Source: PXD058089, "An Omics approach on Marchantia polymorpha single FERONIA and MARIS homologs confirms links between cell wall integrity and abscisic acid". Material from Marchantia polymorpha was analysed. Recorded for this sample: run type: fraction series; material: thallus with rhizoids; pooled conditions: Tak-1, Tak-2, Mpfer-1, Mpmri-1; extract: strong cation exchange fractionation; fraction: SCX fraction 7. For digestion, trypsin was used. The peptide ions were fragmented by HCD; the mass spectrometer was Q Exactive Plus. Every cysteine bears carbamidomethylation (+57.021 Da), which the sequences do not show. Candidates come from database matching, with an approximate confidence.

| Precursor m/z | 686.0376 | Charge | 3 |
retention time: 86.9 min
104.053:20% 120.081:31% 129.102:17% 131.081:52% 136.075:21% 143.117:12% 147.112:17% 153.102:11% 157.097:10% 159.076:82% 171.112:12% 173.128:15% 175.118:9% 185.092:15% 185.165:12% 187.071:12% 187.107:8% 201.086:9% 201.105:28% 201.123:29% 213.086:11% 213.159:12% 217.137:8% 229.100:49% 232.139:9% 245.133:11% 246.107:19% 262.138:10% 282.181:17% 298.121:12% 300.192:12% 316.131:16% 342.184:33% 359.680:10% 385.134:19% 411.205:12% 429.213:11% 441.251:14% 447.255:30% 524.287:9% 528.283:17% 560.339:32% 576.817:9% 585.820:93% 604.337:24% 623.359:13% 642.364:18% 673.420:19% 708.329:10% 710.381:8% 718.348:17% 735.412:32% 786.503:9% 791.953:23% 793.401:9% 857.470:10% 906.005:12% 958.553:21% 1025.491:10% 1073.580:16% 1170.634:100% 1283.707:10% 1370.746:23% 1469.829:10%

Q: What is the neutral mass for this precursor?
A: Using (m/z − 1.00728) × 3, the mass is 2055.091 Da.

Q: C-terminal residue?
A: K, lysine.

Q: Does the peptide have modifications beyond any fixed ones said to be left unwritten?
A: No, nothing to report.

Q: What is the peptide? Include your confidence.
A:
1) SASPMIVSLPDGDLLLGKDK (99%)

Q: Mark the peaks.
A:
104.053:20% [M immonium] 120.081:31% [?] 129.102:17% [y(1)-H2O] 131.081:52% [a(2)] 136.075:21% [?] 143.117:12% [internal LG-CO] 147.112:17% [y(1)] 153.102:11% [?] 157.097:10% [internal SP-CO] 159.076:82% [b(2)] 171.112:12% [internal LG] 173.128:15% [internal SL-CO] 175.118:9% [?] 185.092:15% [internal SP] 185.165:12% [internal IV-CO] 187.071:12% [?] 187.107:8% [y(3)-NH3²⁺] 201.086:9% [?] 201.105:28% [internal PM-CO] 201.123:29% [internal SL] 213.086:11% [internal PD] 213.159:12% [internal IV] 217.137:8% [internal MI-CO] 229.100:49% [internal PM] 232.139:9% [?] 245.133:11% [internal MI] 246.107:19% [b(3)] 262.138:10% [y(2)] 282.181:17% [internal IVS-H2O] 298.121:12% [internal SPM-H2O] 300.192:12% [internal IVS] 316.131:16% [internal SPM] 342.184:33% [internal PMI] 359.680:10% [?] 385.134:19% [internal PDGD] 411.205:12% [?] 429.213:11% [internal SPMI] 441.251:14% [internal PMIV] 447.255:30% [y(4)] 524.287:9% [?] 528.283:17% [y(10)-H2O²⁺] 560.339:32% [y(5)] 576.817:9% [y(11)-H2O²⁺] 585.820:93% [y(11)²⁺] 604.337:24% [y(17)³⁺] 623.359:13% [?] 642.364:18% [y(12)²⁺] 673.420:19% [y(6)] 708.329:10% [?] 710.381:8% [?] 718.348:17% [?] 735.412:32% [y(14)²⁺] 786.503:9% [y(7)] 791.953:23% [y(15)²⁺] 793.401:9% [?] 857.470:10% [y(16)²⁺] 906.005:12% [y(17)²⁺] 958.553:21% [y(9)] 1025.491:10% [?] 1073.580:16% [y(10)] 1170.634:100% [y(11)] 1283.707:10% [y(12)] 1370.746:23% [y(13)] 1469.829:10% [y(14)]